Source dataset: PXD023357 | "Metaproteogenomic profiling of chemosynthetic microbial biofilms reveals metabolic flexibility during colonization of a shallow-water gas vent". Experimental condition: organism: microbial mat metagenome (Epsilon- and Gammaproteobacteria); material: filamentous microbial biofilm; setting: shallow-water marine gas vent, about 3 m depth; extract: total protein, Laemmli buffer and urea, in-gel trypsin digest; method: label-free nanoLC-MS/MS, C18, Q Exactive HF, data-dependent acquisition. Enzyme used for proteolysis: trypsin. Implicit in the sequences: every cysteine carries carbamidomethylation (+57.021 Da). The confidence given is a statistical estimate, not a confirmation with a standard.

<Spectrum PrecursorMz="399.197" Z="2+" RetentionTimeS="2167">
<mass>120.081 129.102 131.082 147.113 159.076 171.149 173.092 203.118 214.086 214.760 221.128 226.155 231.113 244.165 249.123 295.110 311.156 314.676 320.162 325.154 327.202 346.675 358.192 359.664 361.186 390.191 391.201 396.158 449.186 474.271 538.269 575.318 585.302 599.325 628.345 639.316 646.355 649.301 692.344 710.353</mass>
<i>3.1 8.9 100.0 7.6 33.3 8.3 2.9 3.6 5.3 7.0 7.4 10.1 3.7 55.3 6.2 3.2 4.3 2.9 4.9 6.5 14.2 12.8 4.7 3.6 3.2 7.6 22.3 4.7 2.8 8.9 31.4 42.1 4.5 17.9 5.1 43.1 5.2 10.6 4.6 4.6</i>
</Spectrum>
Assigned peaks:
- 147.113: y1 +K
- 244.165: y2 +P
- 391.201: y3 +M(+15.99)
- 538.269: y4 +F
- 639.316: y5 +T
- 320.162: y5^2
- 710.353: y6 +A
- 159.076: b2 +SA
- 129.102: y1-18
- 226.155: y2-18
- 327.202: y3-64
- 474.271: y4-64
- 575.318: y5-64
- 311.156: y5-18^2
- 646.355: y6-64
- 692.344: y6-18
- 346.675: y6-18^2
- 131.082: a2
- 390.191: parent-18^2
- 173.092: int. AT
- 221.128: int. TF-28
- 231.113: int. TF-18
- 249.123: int. TF
- 295.110: int. FM(+15.99)
- 396.158: int. TFM(+15.99)
- 120.081: imm. F
Likeliest peptide: SATFM(+15.99)PK
Certainty: confident, 99%
Molecular formula: C35H56N8O11S; Calculated monoisotopic mass: 796.3789 Da; Matched intensity: 84%